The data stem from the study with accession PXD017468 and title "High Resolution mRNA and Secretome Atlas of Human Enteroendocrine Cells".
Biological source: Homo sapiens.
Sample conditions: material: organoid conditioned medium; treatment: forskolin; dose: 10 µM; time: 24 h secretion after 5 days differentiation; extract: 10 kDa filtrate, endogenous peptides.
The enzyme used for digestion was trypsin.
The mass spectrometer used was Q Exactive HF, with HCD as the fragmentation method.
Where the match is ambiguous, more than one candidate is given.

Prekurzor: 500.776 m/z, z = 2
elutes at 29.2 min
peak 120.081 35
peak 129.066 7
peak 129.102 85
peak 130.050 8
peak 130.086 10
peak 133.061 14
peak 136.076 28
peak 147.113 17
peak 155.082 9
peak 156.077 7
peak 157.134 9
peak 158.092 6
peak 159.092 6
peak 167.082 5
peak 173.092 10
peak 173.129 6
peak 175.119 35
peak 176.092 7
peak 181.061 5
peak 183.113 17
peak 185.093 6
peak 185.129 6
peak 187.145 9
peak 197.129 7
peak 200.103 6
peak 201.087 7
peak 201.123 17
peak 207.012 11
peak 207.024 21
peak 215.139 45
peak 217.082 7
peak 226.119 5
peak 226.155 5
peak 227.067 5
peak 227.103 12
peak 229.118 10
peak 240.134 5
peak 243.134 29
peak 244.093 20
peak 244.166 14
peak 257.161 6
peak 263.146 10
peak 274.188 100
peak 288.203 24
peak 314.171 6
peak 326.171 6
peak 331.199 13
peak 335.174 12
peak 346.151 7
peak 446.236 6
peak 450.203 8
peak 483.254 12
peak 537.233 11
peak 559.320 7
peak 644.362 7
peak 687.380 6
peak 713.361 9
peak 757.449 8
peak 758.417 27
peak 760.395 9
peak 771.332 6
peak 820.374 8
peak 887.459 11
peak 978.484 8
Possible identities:
* IEAQLGDVR [confident]
Mods: none
Calculated monoisotopic mass: 999.5349 Da
Share of listed intensity explained: 32%
Backbone bonds with an ion: 7 of 8
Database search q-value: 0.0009
Species: Homo sapiens
Order taken from the database: G6-D7
Ions assigned:
peak 120.081 35 [?]
peak 129.066 7 [?]
peak 129.102 85 [?]
peak 130.050 8 [?]
peak 130.086 10 [?]
peak 133.061 14 [?]
peak 136.076 28 [?]
peak 147.113 17 [?]
peak 155.082 9 [?]
peak 156.077 7 [?]
peak 157.134 9 [?]
peak 158.092 6 [y(1)-NH3+]
peak 159.092 6 [?]
peak 167.082 5 [?]
peak 173.092 10 [?]
peak 173.129 6 [?]
peak 175.119 35 [y(1)+]
peak 176.092 7 [?]
peak 181.061 5 [?]
peak 183.113 17 [?]
peak 185.093 6 [?]
peak 185.129 6 [?]
peak 187.145 9 [?]
peak 197.129 7 [?]
peak 200.103 6 [?]
peak 201.087 7 [?]
peak 201.123 17 [?]
peak 207.012 11 [?]
peak 207.024 21 [?]
peak 215.139 45 [a(2)+]
peak 217.082 7 [?]
peak 226.119 5 [?]
peak 226.155 5 [?]
peak 227.067 5 [?]
peak 227.103 12 [?]
peak 229.118 10 [?]
peak 240.134 5 [?]
peak 243.134 29 [b(2)+]
peak 244.093 20 [?]
peak 244.166 14 [?]
peak 257.161 6 [y(2)-NH3+]
peak 263.146 10 [?]
peak 274.188 100 [y(2)+]
peak 288.203 24 [?]
peak 314.171 6 [b(3)+]
peak 326.171 6 [?]
peak 331.199 13 [?]
peak 335.174 12 [?]
peak 346.151 7 [?]
peak 446.236 6 [y(4)+]
peak 450.203 8 [?]
peak 483.254 12 [?]
peak 537.233 11 [?]
peak 559.320 7 [y(5)+]
peak 644.362 7 [?]
peak 687.380 6 [y(6)+]
peak 713.361 9 [?]
peak 757.449 8 [?]
peak 758.417 27 [y(7)+]
peak 760.395 9 [?]
peak 771.332 6 [?]
peak 820.374 8 [?]
peak 887.459 11 [y(8)+]
peak 978.484 8 [?]